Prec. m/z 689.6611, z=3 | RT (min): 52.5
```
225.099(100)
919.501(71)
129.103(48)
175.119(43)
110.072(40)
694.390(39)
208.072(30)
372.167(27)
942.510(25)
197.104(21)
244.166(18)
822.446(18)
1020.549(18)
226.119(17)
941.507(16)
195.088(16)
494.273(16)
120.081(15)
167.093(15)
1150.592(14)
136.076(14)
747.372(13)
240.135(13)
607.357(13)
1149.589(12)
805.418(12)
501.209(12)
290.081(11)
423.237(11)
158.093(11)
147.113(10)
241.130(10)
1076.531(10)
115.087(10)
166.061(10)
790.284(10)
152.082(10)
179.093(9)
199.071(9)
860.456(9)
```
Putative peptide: SHFEC[Carbamidomethyl]EKETPQSLAFTR
Estimated probability: 99%
Not ruled out: none
PTMs: carbamidomethylation on C5 | Chemical formula: C89H135N25O30S | Backbone bonds with an ion: 13 of 16 | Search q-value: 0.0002 | Protein match: Tight junction protein 2 (Tjp2, Q9Z0U1) | Neutral mass: 2065.961 Da | Residues the ladder does not order: S1-H2, C5-E6, F15-T16
Peak identities:
- 175.119: y1
- 423.237: y3
- 494.273: y4
- 607.357: y5
- 694.390: y6
- 822.446: y7
- 919.501: y8
- 1020.549: y9
- 1149.589: y10
- 225.099: b2
- 372.167: b3
- 501.209: b4
- 790.284: b6
- 158.093: y1-NH3
- 805.418: y7-NH3
- 197.104: a2
- 226.119: int(PQ)
- 290.081: int(EC[Carbamidomethyl])
- 110.072: immonium H
- 120.081: immonium F
- 1150.592: y10 M+1

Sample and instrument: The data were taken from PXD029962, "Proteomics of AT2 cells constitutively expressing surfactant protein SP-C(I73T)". The origin of the sample is Mus musculus. The protein sample was treated with trypsin for digestion. The measurements used Q Exactive HF as the mass spectrometer and HCD for fragmentation.